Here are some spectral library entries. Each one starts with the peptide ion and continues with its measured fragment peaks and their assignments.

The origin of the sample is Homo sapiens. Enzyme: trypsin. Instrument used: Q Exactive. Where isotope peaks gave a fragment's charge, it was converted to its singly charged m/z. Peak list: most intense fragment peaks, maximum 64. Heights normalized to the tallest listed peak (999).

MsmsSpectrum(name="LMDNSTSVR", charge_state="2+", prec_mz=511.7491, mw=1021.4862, masses=[102.055, 104.053, 110.072, 112.087, 120.081, 124.112, 129.103, 130.050, 130.087, 136.076, 141.102, 143.118, 147.077, 147.113, 155.118, 158.093, 169.134, 171.114, 173.129, 175.119, 183.113, 195.077, 197.129, 200.140, 201.124, 202.082, 217.137, 219.080, 223.108, 228.105, 229.118, 230.078, 233.131, 240.133, 245.132, 247.075, 268.130, 274.188, 299.099, 344.194, 360.158, 361.220, 373.210, 405.210, 462.266, 531.288, 534.254, 549.299, 550.224, 628.311, 645.336, 646.319, 647.334, 663.342, 730.371, 743.330, 751.338, 760.358, 761.344, 778.369, 794.368, 892.383, 909.409, 911.402], heights=[37, 103, 17, 14, 22, 56, 100, 22, 28, 63, 21, 48, 20, 33, 22, 30, 999, 19, 152, 205, 34, 15, 23, 84, 73, 13, 485, 18, 20, 18, 35, 15, 18, 22, 62, 34, 15, 20, 15, 21, 24, 52, 38, 32, 87, 17, 45, 118, 14, 23, 16, 29, 77, 318, 57, 15, 26, 45, 110, 736, 49, 30, 195, 15], ann=["", "imm M", "", "imm R-17", "", "", "", "", "", "", "", "", "", "", "", "y1-17", "", "", "", "y1", "", "", "", "", "", "internal-NS", "a2", "internal-MD-28", "", "", "", "internal-DN", "", "", "b2", "internal-MD", "", "y2", "", "y3-17", "b3", "y3", "", "", "y4", "y5-18", "", "y5", "", "", "y6-18", "y6-17", "", "y6", "", "", "", "y7-18", "y7-17", "y7", "", "y8-17", "y8", ""])
Posterior probability: 99%